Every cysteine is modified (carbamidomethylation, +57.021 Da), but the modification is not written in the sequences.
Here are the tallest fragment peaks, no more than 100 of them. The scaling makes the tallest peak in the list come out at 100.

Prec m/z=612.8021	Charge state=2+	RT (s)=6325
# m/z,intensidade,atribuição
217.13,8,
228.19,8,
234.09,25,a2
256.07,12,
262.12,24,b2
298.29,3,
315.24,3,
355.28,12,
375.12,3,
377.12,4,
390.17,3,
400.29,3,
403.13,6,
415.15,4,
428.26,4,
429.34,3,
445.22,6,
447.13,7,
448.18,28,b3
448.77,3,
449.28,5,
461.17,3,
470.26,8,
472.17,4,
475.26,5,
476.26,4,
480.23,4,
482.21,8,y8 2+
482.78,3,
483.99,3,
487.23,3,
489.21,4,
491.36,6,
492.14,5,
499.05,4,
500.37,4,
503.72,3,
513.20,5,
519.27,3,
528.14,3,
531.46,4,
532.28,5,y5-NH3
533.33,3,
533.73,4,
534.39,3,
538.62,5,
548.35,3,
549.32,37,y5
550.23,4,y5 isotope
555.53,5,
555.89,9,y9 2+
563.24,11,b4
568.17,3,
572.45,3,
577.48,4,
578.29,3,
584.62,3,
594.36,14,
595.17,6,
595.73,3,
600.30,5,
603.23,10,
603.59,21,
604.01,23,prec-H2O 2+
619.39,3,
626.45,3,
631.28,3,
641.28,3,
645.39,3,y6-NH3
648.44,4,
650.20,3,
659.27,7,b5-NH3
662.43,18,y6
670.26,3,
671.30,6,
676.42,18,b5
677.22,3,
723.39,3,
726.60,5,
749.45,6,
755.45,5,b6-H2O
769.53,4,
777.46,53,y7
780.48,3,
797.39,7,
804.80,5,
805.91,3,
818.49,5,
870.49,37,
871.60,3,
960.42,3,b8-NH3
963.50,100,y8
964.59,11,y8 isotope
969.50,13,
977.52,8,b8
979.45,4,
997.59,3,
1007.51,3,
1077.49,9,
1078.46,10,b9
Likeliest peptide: NFWDLPGFTK
ID confidence: high, 99%
Mods: none
Formula: C60H81N13O15
Monoisotopic mass: 1223.5975 Da
Precursor error: -6.4 ppm
Share of listed intensity explained: 49%
Backbone bonds with an ion: 7 of 9
Protein match: Uncharacterized protein (AB1Y20_000587, A0AB34K9H1)
Position in protein: 159-168
Organism: Prymnesium parvum
Order not shown by the fragments: P6-F8

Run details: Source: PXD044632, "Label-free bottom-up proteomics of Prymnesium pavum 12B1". Sample from Prymnesium parvum. The sample: strain: 12B1; material: lyophilized cell pellet; extract: tryptic peptides (urea/SDS lysate). Digestion protease: trypsin. Fragmentation: CID; instrument: Orbitrap Fusion. The fragment scans are low resolution (about ±0.5 m/z).